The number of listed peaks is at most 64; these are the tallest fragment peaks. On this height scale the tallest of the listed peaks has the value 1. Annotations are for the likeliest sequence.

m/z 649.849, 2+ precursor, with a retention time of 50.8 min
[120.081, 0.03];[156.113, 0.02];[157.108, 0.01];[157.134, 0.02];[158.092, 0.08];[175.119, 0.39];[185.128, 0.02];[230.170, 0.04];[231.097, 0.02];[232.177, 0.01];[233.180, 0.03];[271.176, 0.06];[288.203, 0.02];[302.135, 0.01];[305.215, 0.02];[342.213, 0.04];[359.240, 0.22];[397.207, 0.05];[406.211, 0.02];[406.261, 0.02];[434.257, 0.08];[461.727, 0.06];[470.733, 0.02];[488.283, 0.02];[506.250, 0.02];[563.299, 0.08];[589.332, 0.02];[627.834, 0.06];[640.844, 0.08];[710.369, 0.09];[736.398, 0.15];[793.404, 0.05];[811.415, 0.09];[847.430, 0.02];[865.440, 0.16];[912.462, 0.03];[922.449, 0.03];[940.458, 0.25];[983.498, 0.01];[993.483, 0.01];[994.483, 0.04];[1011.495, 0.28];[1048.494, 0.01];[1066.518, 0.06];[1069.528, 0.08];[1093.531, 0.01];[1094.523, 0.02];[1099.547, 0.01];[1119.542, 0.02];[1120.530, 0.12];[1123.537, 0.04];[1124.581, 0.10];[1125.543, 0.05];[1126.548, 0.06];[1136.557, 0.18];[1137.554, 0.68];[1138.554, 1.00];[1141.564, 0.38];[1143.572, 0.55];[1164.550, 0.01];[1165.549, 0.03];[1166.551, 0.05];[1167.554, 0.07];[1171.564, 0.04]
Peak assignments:
y1 175.119
b6 1011.495
b5 940.458
y3 359.240
y7 865.440
y6 736.398
b7 1124.581
b3 710.369
b4 811.415
b2 563.299
prec-H2O^2+ 640.844
b1 434.257
y1-NH3 158.092
y2-NH3 271.176
b4-H2O 793.404
y3-NH3 342.213
imm F 120.081
a5 912.462
b5-H2O 922.449
y4 488.283
y5 589.332
y2 288.203
a1 406.261
tag ion 305.215
y7-H2O 847.430
y1-H2O 157.108
b6-H2O 993.483
a6 983.498
internal-TEA 302.135
Candidate: [+304.2071]-EEFTEALR
Chance of being right: 0.99
Lower-ranked matches: none
Intensity explained: 39%
Backbone bonds with an ion: 7 of 7
Taxon: Mus musculus
Observed mass: 1297.683 Da

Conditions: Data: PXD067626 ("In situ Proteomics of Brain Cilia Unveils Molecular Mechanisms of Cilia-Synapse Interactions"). The sample was obtained from Mus musculus. Digestion protease: trypsin. MS2 fragmentation method: HCD.